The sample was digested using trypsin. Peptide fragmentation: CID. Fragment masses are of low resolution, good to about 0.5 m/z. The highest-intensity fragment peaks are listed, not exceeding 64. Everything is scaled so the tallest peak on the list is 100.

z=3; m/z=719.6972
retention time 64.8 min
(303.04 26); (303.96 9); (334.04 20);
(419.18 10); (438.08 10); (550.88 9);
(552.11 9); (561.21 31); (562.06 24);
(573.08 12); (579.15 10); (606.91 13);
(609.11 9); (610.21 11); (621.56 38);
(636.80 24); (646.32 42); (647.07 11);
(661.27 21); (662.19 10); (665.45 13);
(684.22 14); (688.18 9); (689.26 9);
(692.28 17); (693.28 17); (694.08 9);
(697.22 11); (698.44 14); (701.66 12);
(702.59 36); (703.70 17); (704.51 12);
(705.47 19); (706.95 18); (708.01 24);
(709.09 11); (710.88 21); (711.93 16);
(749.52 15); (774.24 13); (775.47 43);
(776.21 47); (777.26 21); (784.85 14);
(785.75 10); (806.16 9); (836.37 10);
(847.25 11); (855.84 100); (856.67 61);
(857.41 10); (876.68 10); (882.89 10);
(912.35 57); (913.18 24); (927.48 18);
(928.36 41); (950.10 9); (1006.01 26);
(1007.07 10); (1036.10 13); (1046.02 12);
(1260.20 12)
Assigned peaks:
303.04,y2
334.04,b3
561.21,y10++
646.32,y12++ or y18+++
661.27,y6
662.19,y6 13C
665.45,y19+++
692.28,b13++
774.24,y7
776.21,y15++
855.84,y16++
912.35,y17++
928.36,b18++
Proposed sequence: YGLLC[Carbamidomethyl]GSDGLPHLIVSGDQR, firm
Modifications: carbamidomethylation on C5
Monoisotopic mass: 2156.0684 Da
Mass error: +0.6 ppm
Bonds covered: 8 of 19
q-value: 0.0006
Observed mass: 2156.070 Da
Residues the ladder does not order: G2-L3, G6-L10, P11-L13, V15-D18, Q19-R20